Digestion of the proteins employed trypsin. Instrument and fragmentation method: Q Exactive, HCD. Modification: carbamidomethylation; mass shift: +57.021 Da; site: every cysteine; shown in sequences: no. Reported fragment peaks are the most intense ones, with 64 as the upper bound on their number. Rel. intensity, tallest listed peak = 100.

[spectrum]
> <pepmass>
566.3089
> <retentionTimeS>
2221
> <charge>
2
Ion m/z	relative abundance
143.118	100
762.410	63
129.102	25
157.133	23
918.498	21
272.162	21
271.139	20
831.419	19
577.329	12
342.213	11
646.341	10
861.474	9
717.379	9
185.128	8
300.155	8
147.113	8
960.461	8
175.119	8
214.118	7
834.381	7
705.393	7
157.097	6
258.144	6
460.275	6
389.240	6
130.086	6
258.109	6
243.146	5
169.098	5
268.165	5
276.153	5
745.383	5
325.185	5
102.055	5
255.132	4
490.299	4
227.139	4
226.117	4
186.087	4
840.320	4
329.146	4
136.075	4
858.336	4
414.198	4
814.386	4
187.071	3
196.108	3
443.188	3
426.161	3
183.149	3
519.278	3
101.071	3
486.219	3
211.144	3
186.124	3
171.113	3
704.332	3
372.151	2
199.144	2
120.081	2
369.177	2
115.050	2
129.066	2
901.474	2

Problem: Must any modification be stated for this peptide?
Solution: No modifications to list.

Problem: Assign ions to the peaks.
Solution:
y1+: 175.119
y4+: 490.299
y5+: 577.329
y6+: 705.393
y7+: 762.410
y8+: 861.474
y9+: 918.498
b2+: 115.050
b3+: 214.118
b4+: 271.139
y7-NH3+: 745.383
y9-NH3+: 901.474
b3-H2O+: 196.108
a3+: 186.124
a4+: 243.146
immonium Q: 101.071

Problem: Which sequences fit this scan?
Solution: GGVGVGQSTLTR
Conf.: near certain, 99%
Alternatives: none

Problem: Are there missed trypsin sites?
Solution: The peptide contains none.